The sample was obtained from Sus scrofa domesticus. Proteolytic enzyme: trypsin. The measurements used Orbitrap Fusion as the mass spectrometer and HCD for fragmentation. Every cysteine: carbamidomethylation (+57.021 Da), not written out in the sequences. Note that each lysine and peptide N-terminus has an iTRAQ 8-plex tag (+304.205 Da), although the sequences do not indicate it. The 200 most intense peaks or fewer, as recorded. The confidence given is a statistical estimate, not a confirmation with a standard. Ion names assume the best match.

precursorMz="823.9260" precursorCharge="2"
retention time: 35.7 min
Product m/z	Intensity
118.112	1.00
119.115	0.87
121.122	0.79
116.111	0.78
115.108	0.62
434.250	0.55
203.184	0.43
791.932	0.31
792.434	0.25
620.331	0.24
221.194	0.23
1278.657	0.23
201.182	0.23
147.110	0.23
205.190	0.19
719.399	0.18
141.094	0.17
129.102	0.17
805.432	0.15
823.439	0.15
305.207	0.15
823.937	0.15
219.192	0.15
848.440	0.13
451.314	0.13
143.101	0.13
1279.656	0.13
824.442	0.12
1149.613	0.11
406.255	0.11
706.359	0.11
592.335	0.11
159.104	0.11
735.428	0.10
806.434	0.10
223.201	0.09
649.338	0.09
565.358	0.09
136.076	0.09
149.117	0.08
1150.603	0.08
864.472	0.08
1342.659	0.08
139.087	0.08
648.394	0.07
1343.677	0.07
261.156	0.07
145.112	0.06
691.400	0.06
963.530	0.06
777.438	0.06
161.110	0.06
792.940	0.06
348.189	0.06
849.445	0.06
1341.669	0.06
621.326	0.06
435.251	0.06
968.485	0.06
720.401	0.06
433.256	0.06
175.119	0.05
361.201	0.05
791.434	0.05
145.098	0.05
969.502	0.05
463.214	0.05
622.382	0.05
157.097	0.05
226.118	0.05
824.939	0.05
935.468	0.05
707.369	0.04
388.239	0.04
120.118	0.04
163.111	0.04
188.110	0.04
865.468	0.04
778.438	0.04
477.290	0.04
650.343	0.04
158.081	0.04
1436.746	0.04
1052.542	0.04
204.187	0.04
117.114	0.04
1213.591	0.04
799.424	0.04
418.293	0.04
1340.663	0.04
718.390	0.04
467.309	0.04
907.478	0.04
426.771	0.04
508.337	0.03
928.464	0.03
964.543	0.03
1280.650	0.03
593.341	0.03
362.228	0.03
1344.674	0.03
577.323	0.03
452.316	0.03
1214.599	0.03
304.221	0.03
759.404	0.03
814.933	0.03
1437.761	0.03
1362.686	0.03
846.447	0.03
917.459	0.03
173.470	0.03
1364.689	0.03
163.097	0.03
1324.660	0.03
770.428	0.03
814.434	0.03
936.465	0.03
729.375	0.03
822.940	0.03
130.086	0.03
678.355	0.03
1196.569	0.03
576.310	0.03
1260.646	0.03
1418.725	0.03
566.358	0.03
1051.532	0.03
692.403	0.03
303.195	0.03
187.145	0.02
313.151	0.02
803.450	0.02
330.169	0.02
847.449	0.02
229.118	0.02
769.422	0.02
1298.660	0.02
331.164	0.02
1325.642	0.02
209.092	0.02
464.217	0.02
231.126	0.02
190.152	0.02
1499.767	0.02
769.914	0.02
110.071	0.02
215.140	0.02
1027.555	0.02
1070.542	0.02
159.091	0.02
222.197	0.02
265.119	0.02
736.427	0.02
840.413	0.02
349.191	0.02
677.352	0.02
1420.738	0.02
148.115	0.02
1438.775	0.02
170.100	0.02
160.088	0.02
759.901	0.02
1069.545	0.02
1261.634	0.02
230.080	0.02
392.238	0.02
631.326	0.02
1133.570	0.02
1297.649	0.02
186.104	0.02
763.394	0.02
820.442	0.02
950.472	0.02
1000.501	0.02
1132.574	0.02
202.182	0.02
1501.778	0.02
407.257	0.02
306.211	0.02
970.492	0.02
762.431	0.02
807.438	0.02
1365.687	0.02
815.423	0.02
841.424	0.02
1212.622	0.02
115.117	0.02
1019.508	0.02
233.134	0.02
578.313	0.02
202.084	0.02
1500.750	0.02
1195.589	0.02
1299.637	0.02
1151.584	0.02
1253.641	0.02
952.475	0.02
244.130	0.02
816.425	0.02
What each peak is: 115.108: reporter, 115.117: reporter, 116.111: reporter, 117.114: reporter, 118.112: reporter, 119.115: reporter, 120.118: reporter, 121.122: reporter, 159.091: imm W, 348.189: y4-NH3^2, 406.255: a1, 407.257: a1+i, 434.250: b1, 435.251: b1+i, 451.314: y1, 452.316: y1+i, 508.337: y2, 565.358: y3, 566.358: y3+i, 592.335: a2, 593.341: a2+i, 620.331: b2, 648.394: y4-CH4SO, 691.400: a3, 692.403: a3+i, 719.399: b3, 720.401: b3+i, 735.428: y5-CH4SO, 736.427: y5-CH4SO+i, 791.932: p-CH4SO^2, 792.434: p-CH4SO^2+i, 792.940: p-CH4SO^2+2i, 799.424: y5, 815.423: p-NH3^2, 820.442: a4, 823.937: p^2, 824.442: p^2+i, 824.939: p^2+2i, 848.440: b4, 849.445: b4+i, 864.472: y6-CH4SO, 907.478: a5, 917.459: b5-H2O, 928.464: y6, 935.468: b5, 936.465: b5+i, 963.530: y7-CH4SO, 1149.613: y8-CH4SO
Call: EWVESM[Oxidation]GGK
Assignment confidence: 0.90
Other contenders: n/a
Elemental formula: C58[13C]14H115N17[15N]2O22S
Calculated mass: 1645.8595 Da
Mass error: -13.4 ppm
Share of listed intensity explained: 51%
Observed mass: 1645.837 Da
Order not shown by the fragments: none